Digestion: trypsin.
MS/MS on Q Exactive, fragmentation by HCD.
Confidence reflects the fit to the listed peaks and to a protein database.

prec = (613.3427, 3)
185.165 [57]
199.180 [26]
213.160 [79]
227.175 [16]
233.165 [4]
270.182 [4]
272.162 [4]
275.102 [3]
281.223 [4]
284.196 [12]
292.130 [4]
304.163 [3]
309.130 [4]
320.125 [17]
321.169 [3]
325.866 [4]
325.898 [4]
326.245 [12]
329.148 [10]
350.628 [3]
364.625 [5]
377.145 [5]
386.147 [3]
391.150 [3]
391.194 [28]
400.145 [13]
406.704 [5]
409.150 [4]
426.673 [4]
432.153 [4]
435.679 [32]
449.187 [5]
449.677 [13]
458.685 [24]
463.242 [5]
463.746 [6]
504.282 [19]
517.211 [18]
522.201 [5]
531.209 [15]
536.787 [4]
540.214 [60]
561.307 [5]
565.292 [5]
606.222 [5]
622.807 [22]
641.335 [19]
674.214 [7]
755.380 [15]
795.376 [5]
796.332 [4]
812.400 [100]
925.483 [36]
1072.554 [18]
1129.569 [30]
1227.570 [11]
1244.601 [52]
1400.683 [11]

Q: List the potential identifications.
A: {"VLILGVNGFIGNHLSER": "strong"}

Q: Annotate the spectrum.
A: {"304.163": "y2 +ER", "391.194": "y3 +S", "504.282": "y4 +L", "641.335": "y5 +H", "321.169": "y5^2", "755.380": "y6 +N", "812.400": "y7 +G", "406.704": "y7^2", "925.483": "y8 +I", "463.242": "y8^2", "1072.554": "y9 +F", "536.787": "y9^2", "1129.569": "y10 +G", "565.292": "y10^2", "213.160": "b2 +VL", "326.245": "b3 +I", "795.376": "y7-NH3", "185.165": "a2", "199.180": "internal LI-CO", "227.175": "internal LI", "270.182": "internal LGV", "284.196": "internal ILG", "309.130": "internal GNH"}